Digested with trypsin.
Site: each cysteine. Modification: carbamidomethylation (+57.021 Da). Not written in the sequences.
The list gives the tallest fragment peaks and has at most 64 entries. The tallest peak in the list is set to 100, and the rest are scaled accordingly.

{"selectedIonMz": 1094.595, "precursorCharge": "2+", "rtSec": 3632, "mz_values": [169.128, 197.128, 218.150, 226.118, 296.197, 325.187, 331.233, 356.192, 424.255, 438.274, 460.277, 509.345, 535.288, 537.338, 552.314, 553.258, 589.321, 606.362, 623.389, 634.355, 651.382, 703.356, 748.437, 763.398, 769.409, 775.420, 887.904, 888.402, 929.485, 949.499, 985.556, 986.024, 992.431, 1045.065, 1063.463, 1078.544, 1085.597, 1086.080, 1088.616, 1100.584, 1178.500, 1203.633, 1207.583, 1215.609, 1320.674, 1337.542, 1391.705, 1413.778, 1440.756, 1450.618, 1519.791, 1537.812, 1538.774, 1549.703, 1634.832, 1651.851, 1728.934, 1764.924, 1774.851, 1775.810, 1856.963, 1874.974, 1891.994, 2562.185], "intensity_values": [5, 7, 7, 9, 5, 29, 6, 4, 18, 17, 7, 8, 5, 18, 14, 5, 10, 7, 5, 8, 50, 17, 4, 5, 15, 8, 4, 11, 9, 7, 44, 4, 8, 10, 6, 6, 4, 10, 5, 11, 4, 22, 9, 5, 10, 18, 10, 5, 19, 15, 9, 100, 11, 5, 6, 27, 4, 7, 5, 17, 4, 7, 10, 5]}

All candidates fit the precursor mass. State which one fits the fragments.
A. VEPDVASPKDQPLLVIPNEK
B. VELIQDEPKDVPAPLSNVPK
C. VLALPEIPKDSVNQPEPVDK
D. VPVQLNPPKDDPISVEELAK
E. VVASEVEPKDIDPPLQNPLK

D, VPVQLNPPKDDPISVEELAK. Totals of matched b and y ions: 1 for A, 1 for B, 1 for C, 26 for D and 1 for E.

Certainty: 0.99
Labelled peaks: [(197.128, "b2"), (218.150, "y2"), (296.197, "b3"), (325.187, "internal PVQ"), (331.233, "y3"), (356.192, "internal QLN"), (424.255, "b4"), (438.274, "internal PVQL"), (460.277, "y4"), (509.345, "a5"), (537.338, "b5"), (552.314, "internal PVQLN"), (553.258, "internal PPKDD"), (589.321, "y5"), (623.389, "a6"), (634.355, "b6-NH3"), (651.382, "b6"), (748.437, "b7"), (769.409, "y14++"), (775.420, "y7"), (929.485, "b17++"), (985.556, "y9"), (986.024, "b18++"), (1045.065, "y19++"), (1085.597, "parent-H2O++"), (1086.080, "parent-NH3++"), (1088.616, "b10"), (1100.584, "y10"), (1203.633, "b11"), (1215.609, "y11"), (1413.778, "b13"), (1440.756, "y13"), (1519.791, "y14-H2O"), (1537.812, "y14"), (1634.832, "y15-NH3"), (1651.851, "y15"), (1728.934, "b16"), (1764.924, "y16"), (1874.974, "y17-H2O")]
Probable co-eluting peptide: VAIEPQVICNACEPCLTGR/2 at m/z 1094.02, with y6 703.356, y8 992.431, y9 1063.463, y11 1337.542, y12 1450.618